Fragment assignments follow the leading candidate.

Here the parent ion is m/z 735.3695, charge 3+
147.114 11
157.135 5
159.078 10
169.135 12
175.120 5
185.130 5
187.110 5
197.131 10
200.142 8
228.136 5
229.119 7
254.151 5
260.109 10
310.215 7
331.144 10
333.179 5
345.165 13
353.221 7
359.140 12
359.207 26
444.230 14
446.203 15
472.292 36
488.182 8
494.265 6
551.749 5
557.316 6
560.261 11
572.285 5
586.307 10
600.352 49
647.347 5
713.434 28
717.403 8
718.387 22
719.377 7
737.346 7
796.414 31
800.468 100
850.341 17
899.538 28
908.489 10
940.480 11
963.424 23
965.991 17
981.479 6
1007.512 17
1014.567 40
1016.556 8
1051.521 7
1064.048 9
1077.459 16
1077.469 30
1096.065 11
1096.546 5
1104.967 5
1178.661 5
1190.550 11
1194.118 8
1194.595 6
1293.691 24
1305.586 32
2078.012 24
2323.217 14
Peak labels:
175.120  y1 +R
359.207  y3 +PS
472.292  y4 +L
600.352  y5 +Q
713.434  y6 +L
800.468  y7 +S
899.538  y8 +V
1014.567  y9 +D
850.341  b7
963.424  b8 +L
1077.459  b9 +N
1190.550  b10 +L
1305.586  b11 +D
228.136  y4-NH3++
737.346  b13-H2O++
159.078  a2
187.110  VS internal
229.119  LD internal
Peptide: DAPDH(+57.02)QELNLDVSLQLPSR (weak) / (+57.02)-DAPDHQELNLDVSLQLPSR (very weak) / DAPDHQE(+57.02)LNLDVSLQLPSR (very weak)
The peaks do not settle the modification site.
Neutral mass: 2203.087 Da

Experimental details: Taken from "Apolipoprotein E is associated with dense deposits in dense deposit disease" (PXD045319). The sample was sourced from Homo sapiens. Recorded for this sample: material: laser-microdissected glomeruli (FFPE kidney biopsy); clinical group: C3 glomerulonephritis. Protease used: trypsin.